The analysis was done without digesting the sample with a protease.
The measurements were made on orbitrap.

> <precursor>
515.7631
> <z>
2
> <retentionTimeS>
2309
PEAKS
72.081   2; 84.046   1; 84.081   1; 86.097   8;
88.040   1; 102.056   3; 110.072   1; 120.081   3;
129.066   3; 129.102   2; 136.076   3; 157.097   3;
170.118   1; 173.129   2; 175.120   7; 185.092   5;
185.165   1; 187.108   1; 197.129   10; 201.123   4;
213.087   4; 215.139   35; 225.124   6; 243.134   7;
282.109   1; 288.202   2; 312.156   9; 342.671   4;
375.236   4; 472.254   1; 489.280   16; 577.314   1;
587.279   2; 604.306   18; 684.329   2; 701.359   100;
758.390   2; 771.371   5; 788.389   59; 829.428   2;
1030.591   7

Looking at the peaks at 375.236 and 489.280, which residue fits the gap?
Here the gap is 114.044, a match for asparagine (N) with its residue mass of 114.043.

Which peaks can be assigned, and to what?
y1+ +R at 175.12, y2+ +L at 288.20, y3+ +S at 375.24, y4+ +N at 489.28, y5+ +D at 604.31, y6+ +P at 701.36, y7+ +S at 788.39, b2+ +EI at 243.13, y4-NH3+ at 472.25, y5-NH3+ at 587.28, y6-NH3+ at 684.33, y6-NH3++ at 342.67, y7-NH3+ at 771.37, b2-H2O+ at 225.12, b3-H2O+ at 312.16, a1+ at 102.06, a2+ at 215.14, int. SP-CO at 157.10, int. IS-CO at 173.13, int. SP at 185.09, int. IS at 201.12, int. PD at 213.09, E-H2O immonium at 84.05, L/I immonium at 86.10, D immonium at 88.04

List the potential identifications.
#1 EISPDNSLR - almost certain